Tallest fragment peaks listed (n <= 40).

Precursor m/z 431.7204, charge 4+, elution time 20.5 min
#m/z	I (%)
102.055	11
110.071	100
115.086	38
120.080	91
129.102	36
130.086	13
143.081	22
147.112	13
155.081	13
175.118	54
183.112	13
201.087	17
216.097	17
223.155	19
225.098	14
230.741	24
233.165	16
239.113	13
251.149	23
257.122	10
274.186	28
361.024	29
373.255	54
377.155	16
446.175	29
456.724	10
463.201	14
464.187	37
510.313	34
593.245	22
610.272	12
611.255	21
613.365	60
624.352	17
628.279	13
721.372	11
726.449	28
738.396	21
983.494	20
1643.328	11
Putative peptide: QQHSFIGSTNNHVVR
Confidence in the match: 99%
Formula: C73H114N26O23
Calculated monoisotopic mass: 1722.8550 Da
Mass error: -1.5 ppm
Intensity explained: 57%
Source protein: Plakophilin-4 (PKP4, Q99569)
Position in protein: 176-190
Organism: Homo sapiens
Measured neutral mass: 1722.852 Da
Order taken from the database: H3-F5, G7-T9
Peaks accounted for: 110.071 (imm. H), 120.080 (imm. F), 373.255 (y3+), 175.118 (y1+), 464.187 (b4-NH3+), 510.313 (y4+), 274.186 (y2+), 738.396 (y6+), 611.255 (b5-NH3+), 983.494 (y9+), 624.352 (y5+), 216.097 (int TN), 377.155 (b3-NH3+), 463.201 (b4-H2O+), 225.098 (int HS), 239.113 (b2-H2O+), 628.279 (b5+), 610.272 (b5-H2O+), 721.372 (y6-NH3+), 257.122 (b2+)

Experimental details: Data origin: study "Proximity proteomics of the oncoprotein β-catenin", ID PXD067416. This one is from Homo sapiens. Sample details: strain: HEK293T; material: cells, streptavidin pull-down of biotinylated proteins; treatment: biotin; dose: 500 µM biotin; time: 0.5 h biotin labelling; medium: DMEM with 10% fetal bovine serum. The peptides result from digestion with trypsin. Instrument = LTQ Orbitrap Velos; fragmentation = HCD.